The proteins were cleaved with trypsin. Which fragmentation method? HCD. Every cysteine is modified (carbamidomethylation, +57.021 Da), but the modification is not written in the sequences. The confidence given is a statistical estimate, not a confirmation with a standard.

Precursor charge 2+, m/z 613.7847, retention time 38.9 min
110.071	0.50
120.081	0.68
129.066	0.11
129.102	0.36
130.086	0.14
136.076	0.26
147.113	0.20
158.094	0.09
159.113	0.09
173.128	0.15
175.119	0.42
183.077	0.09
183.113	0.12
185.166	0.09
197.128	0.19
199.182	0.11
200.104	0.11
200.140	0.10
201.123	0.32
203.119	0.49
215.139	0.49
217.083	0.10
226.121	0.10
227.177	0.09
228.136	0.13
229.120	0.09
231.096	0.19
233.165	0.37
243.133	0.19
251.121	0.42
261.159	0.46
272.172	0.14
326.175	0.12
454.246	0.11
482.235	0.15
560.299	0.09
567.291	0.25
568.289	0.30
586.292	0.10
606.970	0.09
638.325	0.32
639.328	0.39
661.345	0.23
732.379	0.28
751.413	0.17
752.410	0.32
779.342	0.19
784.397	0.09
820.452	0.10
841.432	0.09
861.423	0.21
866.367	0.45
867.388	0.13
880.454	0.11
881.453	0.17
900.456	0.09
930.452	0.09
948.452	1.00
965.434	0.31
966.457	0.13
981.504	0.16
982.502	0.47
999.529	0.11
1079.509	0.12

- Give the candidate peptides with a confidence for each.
  1. FMSEATAQWR | 0.99

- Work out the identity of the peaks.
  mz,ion
175.119,y1+
560.299,y4+
661.345,y5+
732.379,y6+
861.423,y7+
948.452,y8+
1079.509,y9+
866.367,b8+
158.094,y1-NH3+
930.452,y8-H2O+
251.121,a2+
120.081,immonium F

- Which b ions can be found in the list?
  b8.

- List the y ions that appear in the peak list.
  y1, y4, y5, y6, y7, y8 and y9.